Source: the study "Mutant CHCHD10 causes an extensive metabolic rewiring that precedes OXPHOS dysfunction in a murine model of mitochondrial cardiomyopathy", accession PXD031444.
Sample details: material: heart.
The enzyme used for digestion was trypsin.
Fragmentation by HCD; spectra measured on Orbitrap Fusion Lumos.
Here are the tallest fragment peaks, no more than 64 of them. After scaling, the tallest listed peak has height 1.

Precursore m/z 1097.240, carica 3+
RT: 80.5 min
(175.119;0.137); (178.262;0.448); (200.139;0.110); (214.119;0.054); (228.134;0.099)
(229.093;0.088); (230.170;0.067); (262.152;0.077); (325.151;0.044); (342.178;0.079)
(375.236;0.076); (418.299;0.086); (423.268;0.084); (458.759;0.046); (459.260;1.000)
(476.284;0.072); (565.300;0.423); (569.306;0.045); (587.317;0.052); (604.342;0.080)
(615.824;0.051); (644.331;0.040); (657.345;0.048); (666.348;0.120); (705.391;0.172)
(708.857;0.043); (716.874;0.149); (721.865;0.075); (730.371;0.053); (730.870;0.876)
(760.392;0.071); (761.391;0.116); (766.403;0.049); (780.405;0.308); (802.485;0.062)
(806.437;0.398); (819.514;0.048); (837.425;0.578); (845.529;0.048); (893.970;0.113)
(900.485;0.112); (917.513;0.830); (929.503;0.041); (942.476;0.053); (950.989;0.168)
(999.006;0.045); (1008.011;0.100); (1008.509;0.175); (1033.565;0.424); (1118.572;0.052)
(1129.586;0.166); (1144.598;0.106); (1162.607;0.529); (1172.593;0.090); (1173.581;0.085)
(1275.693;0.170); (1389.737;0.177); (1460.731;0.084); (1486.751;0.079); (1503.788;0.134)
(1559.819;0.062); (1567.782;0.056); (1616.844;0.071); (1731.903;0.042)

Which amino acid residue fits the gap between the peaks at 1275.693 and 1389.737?
Measured gap 114.044 versus residue mass 114.043: a match to asparagine (N).

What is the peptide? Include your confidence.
{"(+304.21)-IRNNDPDTTEVNLNNIENITTQTLSR": "confident, 99%"}

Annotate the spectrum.
y1	175.119
y2	262.152
y3	375.236
y4	476.284
y5	604.342
y6	705.391
y7	806.437
y9	1033.565
y10	1162.607
y11	1275.693
y12	1389.737
y13	1503.788
b1	418.299
b4	802.485
b5	917.513
b5(2+)	459.260
b7	1129.586
b7(2+)	565.300
b8(2+)	615.824
b9(2+)	666.348
b10	1460.731
b10(2+)	730.870
b11(2+)	780.405
b12(2+)	837.425
b13(2+)	893.970
b14(2+)	950.989
b15(2+)	1008.011
y5-NH3	587.317
y10-H2O	1144.598
y13-NH3	1486.751
b5-NH3	900.485
b9-H2O(2+)	657.345
b10-H2O(2+)	721.865
b14-NH3(2+)	942.476
b15-H2O(2+)	999.006
int(NL-CO)	200.139
int(VN)	214.119
int(NL)	228.134
int(NN)	229.093
int(NLN)	342.178
b15(2+) M+1	1008.509